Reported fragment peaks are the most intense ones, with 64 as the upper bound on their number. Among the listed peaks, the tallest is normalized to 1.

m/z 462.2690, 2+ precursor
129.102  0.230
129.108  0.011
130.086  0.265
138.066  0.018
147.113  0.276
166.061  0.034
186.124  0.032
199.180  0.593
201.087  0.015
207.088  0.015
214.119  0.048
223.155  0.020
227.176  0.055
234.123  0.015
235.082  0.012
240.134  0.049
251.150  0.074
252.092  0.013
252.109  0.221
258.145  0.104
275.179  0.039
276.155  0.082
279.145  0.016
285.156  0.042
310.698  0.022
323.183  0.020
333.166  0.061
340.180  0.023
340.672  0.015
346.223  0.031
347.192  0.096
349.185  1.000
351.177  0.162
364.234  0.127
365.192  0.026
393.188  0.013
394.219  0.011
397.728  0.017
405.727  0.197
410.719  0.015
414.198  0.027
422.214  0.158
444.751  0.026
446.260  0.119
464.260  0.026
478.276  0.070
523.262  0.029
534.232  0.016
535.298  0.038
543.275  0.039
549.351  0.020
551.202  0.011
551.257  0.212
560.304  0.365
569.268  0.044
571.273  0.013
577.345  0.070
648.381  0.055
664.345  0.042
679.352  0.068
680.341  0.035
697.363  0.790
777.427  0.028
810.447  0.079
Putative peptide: LIHNVAEK (0.99)
Mods: none | Monoisotopic mass: 922.5236 Da | Intensity explained: 87% | Bonds covered: 7 of 7 | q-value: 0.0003 | Source protein: Transcriptional repressor CTCFL-like (LOC113503682, A0A7E5WLA4) | Residues: 344-351 | Taxon: Trichoplusia ni | Neutral mass: 922.523 Da | Residues whose order the peaks leave open: none
Annotation:
349.19 → y6++
697.36 → y6
199.18 → a2
560.30 → y5
147.11 → y1
130.09 → y1-NH3
129.10 → y1-H2O
252.11 → internal HN
405.73 → y7++
351.18 → internal HNV
422.21 → internal HNVA
364.23 → b3
446.26 → y4
258.15 → y2-H2O
347.19 → y3
276.16 → y2
810.45 → y7
251.15 → internal IH
478.28 → b4
577.35 → b5
679.35 → y6-H2O
648.38 → b6
227.18 → b2
214.12 → internal NV
285.16 → internal NVA
543.28 → y5-NH3
680.34 → y6-NH3
186.12 → internal NV-CO
346.22 → b3-H2O
777.43 → b7
414.20 → internal NVAE
464.26 → internal IHNV
365.19 → internal IHN
340.18 → y6-H2O++
223.16 → internal IH-CO
549.35 → a5
340.67 → y6-NH3++
201.09 → internal AE

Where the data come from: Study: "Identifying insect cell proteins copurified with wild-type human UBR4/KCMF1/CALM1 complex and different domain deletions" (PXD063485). Sample source (organism): Trichoplusia ni. Recorded for this sample: strain: High Five cells; material: purified recombinant human UBR4/KCMF1/CALM1 complex with copurified insect proteins; extract: HisTrap affinity and size-exclusion purification. Protein digestion was performed with trypsin. The spectra come from Orbitrap Exploris 480, and fragmentation was by HCD.